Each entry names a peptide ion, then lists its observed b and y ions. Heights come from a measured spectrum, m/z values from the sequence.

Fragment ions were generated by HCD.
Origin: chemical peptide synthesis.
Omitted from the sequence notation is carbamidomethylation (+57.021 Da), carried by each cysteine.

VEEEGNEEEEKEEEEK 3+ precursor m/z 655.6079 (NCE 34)
147.113	32	y1
229.118	100	b2
276.155	34	y2
358.161	14	b3
405.198	10	y3
525.235	9	y8^2
534.241	18	y4
589.757	14	y9^2
654.278	11	y10^2
663.283	34	y5
711.299	18	y11^2
739.810	64	y12^2
791.378	27	y6
804.331	39	y13^2
868.853	39	y14^2
920.421	24	y7
933.374	34	y15^2
1049.463	33	y8
1178.506	32	y9
1307.548	11	y10

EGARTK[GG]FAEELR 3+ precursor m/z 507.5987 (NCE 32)
175.119	17	y1
187.071	2	b2
288.203	37	y2
309.166	2	y5^2
382.701	3	y6^2
414.210	3	b4
417.246	33	y3
488.254	1	b8^2
503.769	1	y7^2
546.288	74	y4
617.325	100	y5
632.344	6	y9^2
667.862	14	y10^2
696.373	29	y11^2
757.395	4	b6
764.394	55	y6
904.464	1	b7
1006.532	1	y7

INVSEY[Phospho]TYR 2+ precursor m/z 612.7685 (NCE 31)
175.119	6	y1
228.134	78	b2
327.203	7	b3
338.182	3	y2
414.235	1	b4
439.230	4	y3
449.671	4	y6^2
499.205	3	y7^2
682.260	17	y4
811.302	21	y5
898.334	100	y6
997.403	49	y7
1111.446	17	y8

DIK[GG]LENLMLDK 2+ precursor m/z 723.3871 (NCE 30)
147.113	11	y1
229.118	7	b2
262.140	24	y2
375.224	25	y3
471.256	39	b3
506.264	18	y4
584.340	7	b4
609.332	86	y9^2
619.348	8	y5
665.874	14	y10^2
713.383	3	b5
733.391	23	y6
827.426	2	b6
862.434	59	y7
940.510	5	b7
975.518	100	y8
1071.550	7	b8
1184.634	2	b9
1217.656	26	y9

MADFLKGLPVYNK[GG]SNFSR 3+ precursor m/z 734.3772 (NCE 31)
175.119	10	y1
203.085	17	b2
262.151	16	y2
318.112	22	b3
409.219	12	y3
426.720	13	y6^2
438.736	3	b8^2
465.180	11	b4
483.741	16	y7^2
487.262	13	b9^2
523.262	24	y4
565.273	23	y8^2
578.264	12	b5
610.294	100	y5
663.333	33	y10^2
706.359	6	b6
719.875	2	y11^2
748.386	6	y12^2
763.381	15	b7
796.419	8	b13^2
812.434	20	y13^2
839.935	2	b14^2
852.432	34	y6
868.976	7	y14^2
876.465	49	b8
942.510	7	y15^2
966.475	50	y7
973.518	2	b9
1000.023	12	y16^2
1035.542	13	y17^2
1072.586	30	b10
1129.538	37	y8
1228.607	6	y9
1235.649	5	b11
1325.660	19	y10
1349.692	3	b12
1495.765	4	y12